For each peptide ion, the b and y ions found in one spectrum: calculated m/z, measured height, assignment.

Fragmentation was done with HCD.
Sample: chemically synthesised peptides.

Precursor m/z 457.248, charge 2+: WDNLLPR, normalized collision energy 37
175.1190		100 [y1+]
272.1717		33 [y2+]
385.2558		18 [y3+]
498.3398		13 [y4+]
612.3828		39 [y5+]
727.4097		37 [y6+]

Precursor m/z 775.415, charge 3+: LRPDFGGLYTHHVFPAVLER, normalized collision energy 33
175.1190		50 [y1+]
270.1924		6 [b2+]
482.2722		23 [b4+]
534.3035		24 [y9++]
602.8329		5 [y10++]
629.3224		22 [b11++]
684.4039		64 [y6+]
697.8518		38 [b12++]
743.3835		17 [b7+]
747.3860		28 [b13++]
820.9202		5 [b14++]
831.4723		100 [y7+]
856.4676		14 [b8+]
921.9861		4 [y16++]
930.5407		71 [y8+]
1019.5309		13 [b9+]
1028.0260		17 [y18++]
1067.5996		38 [y9+]
1075.5627		5 [b19++]
1120.5786		20 [b10+]
1257.6375		36 [b11+]

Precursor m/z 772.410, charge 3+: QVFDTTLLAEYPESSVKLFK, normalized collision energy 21
147.1128		4 [y1+]
228.1343		46 [b2+]
294.1812		3 [y2+]
375.2027		5 [b3+]
407.2653		3 [y3+]
490.2296		2 [b4+]
517.7977		38 [y9++]
535.3602		2 [y4+]
599.3293		26 [y10++]
663.8506		16 [y11++]
699.3692		59 [y12++]
755.9112		71 [y13++]
805.4091		4 [b7+]
808.4927		3 [y7+]
812.4532		35 [y14++]
862.9771		52 [y15++]
913.5009		45 [y16++]
918.4931		5 [b8+]
937.5353		4 [y8+]
971.0144		53 [y17++]
989.5302		4 [b9+]
1034.5880		43 [y9+]
1044.5486		100 [y18++]
1118.5729		7 [b10+]
1197.6514		9 [y10+]
1326.6940		3 [y11+]
1510.8152		2 [y13+]

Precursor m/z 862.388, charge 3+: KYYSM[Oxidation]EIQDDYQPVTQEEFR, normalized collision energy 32
175.1190		3 [y1+]
292.1656		2 [b2+]
322.1874		7 [y2+]
409.6731		1 [b6++]
451.2299		4 [y3+]
455.2289		5 [b3+]
503.2536		15 [y8++]
542.2609		1 [b4+]
580.2725		5 [y4+]
645.2714		3 [b10++]
689.2963		3 [b5+]
708.3311		6 [y5+]
809.3788		29 [y6+]
818.3389		10 [b6+]
908.4472		8 [y7+]
931.4230		13 [b7+]
1005.5000		100 [y8+]
1059.4816		4 [b8+]
1133.5586		6 [y9+]
1174.5085		3 [b9+]
1289.5354		14 [b10+]
1296.6219		2 [y10+]
1411.6488		2 [y11+]
1452.5988		5 [b11+]
1526.6758		1 [y12+]
1580.6573		3 [b12+]

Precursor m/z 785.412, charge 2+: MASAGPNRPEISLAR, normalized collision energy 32
175.1190		100 [y1+]
203.0849		24 [b2+]
246.1561		10 [y2+]
290.1169		18 [b3+]
359.2401		6 [y3+]
418.1755		5 [b5+]
446.2722		15 [y4+]
471.2800		7 [y8++]
506.2375		3 [b10++]
559.3562		50 [y5+]
562.7795		3 [b11++]
576.8278		9 [y10++]
605.3386		17 [y11++]
606.2955		8 [b12++]
640.8571		12 [y12++]
662.8375		3 [b13++]
684.3731		10 [y13++]
719.8917		10 [y14++]
1011.4677		47 [b10+]
1124.5518		16 [b11+]
1211.5837		15 [b12+]
1324.6678		14 [b13+]
1395.7050		54 [b14+]

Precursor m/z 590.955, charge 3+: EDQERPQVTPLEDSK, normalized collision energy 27
147.1128		1 [y1+]
234.1448		14 [y2+]
245.0768		3 [b2+]
344.6792		22 [y6++]
349.1718		4 [y3+]
373.1354		2 [b3+]
378.1696		1 [b6++]
395.2031		8 [y7++]
442.1989		3 [b7++]
478.2144		6 [y4+]
491.7331		4 [b8++]
542.2569		6 [b9++]
557.2930		8 [y10++]
591.2985		17 [y5+]
635.3435		16 [y11++]
647.3253		1 [b11++]
658.2791		2 [b5+]
688.3512		100 [y6+]
699.8648		25 [y12++]
763.8941		24 [y13++]
789.3989		22 [y7+]
821.4076		10 [y14++]
883.3904		3 [b7+]
888.4673		7 [y8+]
982.4589		3 [b8+]
1016.5259		1 [y9+]
1083.5065		3 [b9+]
1113.5786		2 [y10+]
1293.6433		1 [b11+]

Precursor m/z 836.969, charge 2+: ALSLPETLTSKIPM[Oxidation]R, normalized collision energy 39
175.1190		77 [y1+]
185.1284		100 [b2+]
272.1605		90 [b3+]
419.2071		23 [y3+]
532.2912		11 [y4+]
644.8501		6 [y11++]
747.4182		11 [y6+]
848.4658		16 [y7+]
1288.6930		12 [y11+]

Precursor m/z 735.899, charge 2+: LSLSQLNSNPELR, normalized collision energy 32
175.1190		18 [y1+]
201.1234		48 [b2+]
288.2030		29 [y2+]
314.2074		7 [b3+]
358.1903		1 [y6++]
401.2395		11 [b4+]
417.2456		4 [y3+]
471.7538		1 [y8++]
514.2984		70 [y4+]
529.2980		11 [b5+]
535.7831		2 [y9++]
579.2991		2 [y10++]
628.3413		23 [y5+]
635.8411		1 [y11++]
642.3821		4 [b6+]
679.3572		1 [y12++]
715.3734		44 [y6+]
756.4250		1 [b7+]
829.4163		100 [y7+]
843.4570		1 [b8+]
942.5003		78 [y8+]
957.5000		1 [b9+]
1054.5527		4 [b10+]
1070.5588		31 [y9+]
1157.5909		48 [y10+]
1270.6750		6 [y11+]
1357.7070		4 [y12+]